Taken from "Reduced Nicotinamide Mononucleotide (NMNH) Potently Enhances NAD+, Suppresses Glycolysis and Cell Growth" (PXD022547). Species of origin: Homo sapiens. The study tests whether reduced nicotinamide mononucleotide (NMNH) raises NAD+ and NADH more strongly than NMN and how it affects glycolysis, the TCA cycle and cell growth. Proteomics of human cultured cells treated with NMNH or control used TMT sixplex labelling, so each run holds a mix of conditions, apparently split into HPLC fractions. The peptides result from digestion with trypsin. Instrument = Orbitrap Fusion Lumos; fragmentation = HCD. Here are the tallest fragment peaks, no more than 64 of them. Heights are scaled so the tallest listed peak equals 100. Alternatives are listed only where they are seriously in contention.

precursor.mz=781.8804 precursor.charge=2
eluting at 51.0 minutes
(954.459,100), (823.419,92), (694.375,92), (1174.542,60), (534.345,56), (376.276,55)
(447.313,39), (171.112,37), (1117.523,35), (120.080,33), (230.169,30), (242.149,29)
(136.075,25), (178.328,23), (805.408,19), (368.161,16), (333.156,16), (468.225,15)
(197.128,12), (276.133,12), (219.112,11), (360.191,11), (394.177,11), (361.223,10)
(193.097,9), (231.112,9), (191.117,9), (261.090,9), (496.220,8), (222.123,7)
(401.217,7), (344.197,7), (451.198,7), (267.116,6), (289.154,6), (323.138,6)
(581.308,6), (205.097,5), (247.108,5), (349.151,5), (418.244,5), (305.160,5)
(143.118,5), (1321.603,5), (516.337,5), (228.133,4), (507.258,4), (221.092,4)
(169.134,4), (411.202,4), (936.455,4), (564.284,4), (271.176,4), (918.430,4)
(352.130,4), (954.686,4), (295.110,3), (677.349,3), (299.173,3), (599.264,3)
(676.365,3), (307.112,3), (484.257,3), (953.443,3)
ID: IGAFGYMEC(cam)SAK(tmt) (0.99)
Mods: carbamidomethylation on C9 and a TMT 6/10/11-plex tag on K12 | Chemical formula: C66[13C]4H108N15[15N]O20S2 | Calculated mass: 1561.7472 Da | Error: -0.6 ppm | Share of listed intensity explained: 80% | Backbone bonds with an ion: 10 of 11 | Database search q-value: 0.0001 | Protein match: Transforming protein RhoA (RHOA, P61586) | Observed mass: 1561.746 Da | Residues the ladder does not order: I1-G2
Fragment matches:
m/z 120.080: imm(F)
m/z 136.075: imm(Y)
m/z 143.118: a2
m/z 171.112: b2
m/z 191.117: int AF-CO
m/z 193.097: int GY-CO
m/z 205.097: int FG
m/z 219.112: int AF
m/z 221.092: int GY
m/z 230.169: intact tag
m/z 242.149: b3
m/z 261.090: int ME
m/z 267.116: int YM-CO
m/z 276.133: int GAF
m/z 295.110: int YM
m/z 333.156: int GAFG
m/z 352.130: int GYM
m/z 368.161: int FGY
m/z 376.276: y1
m/z 447.313: y2
m/z 516.337: y3-H2O
m/z 534.345: y3
m/z 676.365: y4-H2O
m/z 677.349: y4-NH3
m/z 694.375: y4
m/z 805.408: y5-H2O
m/z 823.419: y5
m/z 936.455: y6-H2O
m/z 954.459: y6
m/z 1117.523: y7
m/z 1174.542: y8
m/z 1321.603: y9